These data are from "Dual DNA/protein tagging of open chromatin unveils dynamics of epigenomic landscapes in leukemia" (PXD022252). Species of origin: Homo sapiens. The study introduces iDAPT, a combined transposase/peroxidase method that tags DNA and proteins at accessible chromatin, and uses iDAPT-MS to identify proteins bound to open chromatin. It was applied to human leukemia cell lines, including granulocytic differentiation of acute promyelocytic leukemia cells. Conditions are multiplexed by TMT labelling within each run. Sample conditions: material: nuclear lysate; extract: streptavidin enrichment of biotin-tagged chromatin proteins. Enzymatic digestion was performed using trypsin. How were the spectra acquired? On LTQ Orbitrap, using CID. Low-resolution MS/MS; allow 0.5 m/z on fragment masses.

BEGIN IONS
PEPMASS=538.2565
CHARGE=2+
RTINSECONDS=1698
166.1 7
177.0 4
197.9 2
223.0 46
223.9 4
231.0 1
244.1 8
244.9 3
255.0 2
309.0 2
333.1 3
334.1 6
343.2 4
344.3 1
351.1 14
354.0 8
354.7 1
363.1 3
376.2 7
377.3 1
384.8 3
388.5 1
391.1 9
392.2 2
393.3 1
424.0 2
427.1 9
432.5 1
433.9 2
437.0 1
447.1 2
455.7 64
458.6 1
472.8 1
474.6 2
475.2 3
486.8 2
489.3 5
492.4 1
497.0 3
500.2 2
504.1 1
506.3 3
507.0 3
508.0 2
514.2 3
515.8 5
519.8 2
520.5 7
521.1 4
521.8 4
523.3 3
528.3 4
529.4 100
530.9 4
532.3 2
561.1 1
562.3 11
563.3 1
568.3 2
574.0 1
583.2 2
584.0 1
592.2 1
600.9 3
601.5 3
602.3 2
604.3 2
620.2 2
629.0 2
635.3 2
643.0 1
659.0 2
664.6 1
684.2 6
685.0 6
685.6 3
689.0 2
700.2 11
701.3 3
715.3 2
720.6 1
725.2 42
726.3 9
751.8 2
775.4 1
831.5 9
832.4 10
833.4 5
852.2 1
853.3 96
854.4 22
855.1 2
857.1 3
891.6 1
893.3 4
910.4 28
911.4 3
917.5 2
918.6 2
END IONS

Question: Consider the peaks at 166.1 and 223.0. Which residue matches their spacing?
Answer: Gap of 56.9 observed, consistent with residue mass 57.0 for glycine (G).

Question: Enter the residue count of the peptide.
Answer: A total of 7 residues.

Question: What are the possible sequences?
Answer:
1. (+229.16)-NMSYQGF (0.99)

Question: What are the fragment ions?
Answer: 166.1: y1, 223.0: y2, 351.1: y3, 514.2: y4, 475.2: b2, 562.3: b3, 725.2: b4, 853.3: b5, 910.4: b6, 333.1: y3-H2O, 334.1: y3-NH3, 583.2: y5-H2O, 893.3: b6-NH3, 447.1: a2, 529.4: precursor-H2O²⁺, 563.3: b3 isotope, 726.3: b4 isotope, 854.4: b5 isotope, 911.4: b6 isotope